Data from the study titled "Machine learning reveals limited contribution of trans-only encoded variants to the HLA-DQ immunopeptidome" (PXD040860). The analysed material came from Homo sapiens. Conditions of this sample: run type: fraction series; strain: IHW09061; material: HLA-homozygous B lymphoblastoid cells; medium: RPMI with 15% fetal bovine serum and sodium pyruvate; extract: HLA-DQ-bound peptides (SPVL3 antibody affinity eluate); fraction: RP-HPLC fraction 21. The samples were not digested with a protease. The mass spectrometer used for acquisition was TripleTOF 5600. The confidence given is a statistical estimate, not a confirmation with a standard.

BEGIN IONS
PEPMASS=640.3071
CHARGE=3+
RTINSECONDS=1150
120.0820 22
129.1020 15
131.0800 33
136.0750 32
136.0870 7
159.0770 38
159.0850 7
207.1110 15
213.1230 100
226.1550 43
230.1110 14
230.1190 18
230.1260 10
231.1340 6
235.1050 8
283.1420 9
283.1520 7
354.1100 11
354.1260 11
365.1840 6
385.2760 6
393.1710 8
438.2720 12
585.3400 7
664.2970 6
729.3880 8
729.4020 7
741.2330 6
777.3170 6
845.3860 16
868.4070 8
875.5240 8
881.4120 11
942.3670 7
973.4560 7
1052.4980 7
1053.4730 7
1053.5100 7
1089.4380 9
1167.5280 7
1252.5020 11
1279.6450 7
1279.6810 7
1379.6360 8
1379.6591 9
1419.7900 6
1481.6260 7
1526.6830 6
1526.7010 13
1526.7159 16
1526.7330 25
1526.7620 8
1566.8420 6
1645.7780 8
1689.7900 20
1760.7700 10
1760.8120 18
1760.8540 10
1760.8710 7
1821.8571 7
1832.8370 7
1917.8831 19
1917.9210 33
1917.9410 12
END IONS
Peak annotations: y2 at 213.1230 | y4 at 438.2720 | y5 at 585.3400 | y7 at 729.3880 | y9 at 973.4560 | y12 at 1379.6591 | y13 at 1526.7159 | y14 at 1689.7900 | y14²⁺ at 845.3860 | y15 at 1760.8120 | b2 at 159.0770 | b3 at 230.1110 | b4 at 393.1710 | b13 at 1481.6260 | a2 at 131.0800 | a4 at 365.1840 | int. AY-CO at 207.1110 | int. PK at 226.1550 | int. AY at 235.1050 | imm(F) at 120.0820 | imm(Y) at 136.0750
Suggested sequence: SAAYFDYKDESGFPKPP
Confidence in the match: 99%
Molecular formula: C90H123N19O28
Error: +10.9 ppm
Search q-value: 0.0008
Neutral mass: 1917.899 Da